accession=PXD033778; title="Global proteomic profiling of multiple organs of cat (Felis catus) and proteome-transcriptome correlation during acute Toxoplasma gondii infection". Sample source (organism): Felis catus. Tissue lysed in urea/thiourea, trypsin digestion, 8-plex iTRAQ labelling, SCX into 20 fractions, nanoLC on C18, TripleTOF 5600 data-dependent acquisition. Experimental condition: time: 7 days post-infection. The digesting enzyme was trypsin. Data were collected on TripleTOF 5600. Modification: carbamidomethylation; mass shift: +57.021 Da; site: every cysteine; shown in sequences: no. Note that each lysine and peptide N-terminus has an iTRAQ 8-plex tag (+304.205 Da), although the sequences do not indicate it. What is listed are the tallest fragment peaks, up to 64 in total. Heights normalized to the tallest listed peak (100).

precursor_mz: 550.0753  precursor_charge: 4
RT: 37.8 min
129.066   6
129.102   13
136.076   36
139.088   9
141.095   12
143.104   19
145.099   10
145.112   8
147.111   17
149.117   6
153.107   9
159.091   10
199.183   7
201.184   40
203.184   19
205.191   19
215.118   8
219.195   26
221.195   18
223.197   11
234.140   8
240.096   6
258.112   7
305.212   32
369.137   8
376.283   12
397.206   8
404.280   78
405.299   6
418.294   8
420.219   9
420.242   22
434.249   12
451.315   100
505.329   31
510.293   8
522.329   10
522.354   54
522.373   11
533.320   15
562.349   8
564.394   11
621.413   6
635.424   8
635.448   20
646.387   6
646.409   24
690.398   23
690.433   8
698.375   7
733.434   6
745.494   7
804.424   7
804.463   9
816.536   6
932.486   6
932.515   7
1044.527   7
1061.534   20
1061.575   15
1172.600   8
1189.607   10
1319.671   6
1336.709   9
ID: VTGQNQEQFLLLAK (confidence 99%)
Formula: C85[13C]14H165N25[15N]2O28; Calculated monoisotopic mass: 2196.2728 Da; Explained intensity: 43%; Bond coverage: 11 of 13; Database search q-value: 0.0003; Protein match: PCI domain-containing protein (COPS7A, A0ABI7YDA4); Organism: Felis catus; Precursor neutral mass: 2196.272 Da
Annotation: cleaved tag = 305.21; a1 = 376.28; b1 = 404.28; y1 = 451.32; b2 = 505.33; y2 = 522.35; b3 = 562.35; y3 = 635.45; b4 = 690.40; b5 = 804.46; b6 = 932.52; b7-NH3 = 1044.53; b7 = 1061.53; b8-NH3 = 1172.60; b8 = 1189.61; b9-NH3 = 1319.67